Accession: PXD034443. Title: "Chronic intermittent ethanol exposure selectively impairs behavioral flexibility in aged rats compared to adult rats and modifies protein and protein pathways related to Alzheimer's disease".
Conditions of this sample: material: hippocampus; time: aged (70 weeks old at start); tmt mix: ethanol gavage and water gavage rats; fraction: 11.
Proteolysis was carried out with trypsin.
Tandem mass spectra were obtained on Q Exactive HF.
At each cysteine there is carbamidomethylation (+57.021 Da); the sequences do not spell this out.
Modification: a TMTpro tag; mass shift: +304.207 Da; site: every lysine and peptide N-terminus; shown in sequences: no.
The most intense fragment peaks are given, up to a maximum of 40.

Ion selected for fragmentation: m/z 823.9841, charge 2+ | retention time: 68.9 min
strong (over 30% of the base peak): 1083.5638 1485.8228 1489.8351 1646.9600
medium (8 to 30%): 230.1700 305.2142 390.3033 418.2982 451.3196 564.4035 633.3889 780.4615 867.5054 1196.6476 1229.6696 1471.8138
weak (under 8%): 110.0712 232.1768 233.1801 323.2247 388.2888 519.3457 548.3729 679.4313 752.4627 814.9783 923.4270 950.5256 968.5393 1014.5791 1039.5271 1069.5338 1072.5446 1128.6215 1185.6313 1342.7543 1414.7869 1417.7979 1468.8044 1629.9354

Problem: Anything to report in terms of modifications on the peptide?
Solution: No modifications to list.

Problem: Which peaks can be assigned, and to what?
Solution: 451.3196 = y1 | 564.4035 = y2 | 679.4313 = y3 | 1014.5791 = y6 | 1128.6215 = y7 | 1229.6696 = y8 | 418.2982 = b1 | 519.3457 = b2 | 633.3889 = b3 | 780.4615 = b4 | 968.5393 = b6 | 1083.5638 = b7 | 1196.6476 = b8 | 950.5256 = b6-H2O | 390.3033 = a1 | 752.4627 = a4 | 814.9783 = precursor-H2O++ | 1646.9600 = precursor | 305.2142 = whole tag

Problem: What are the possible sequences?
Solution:
#1 ITNFSTDIK (almost certain)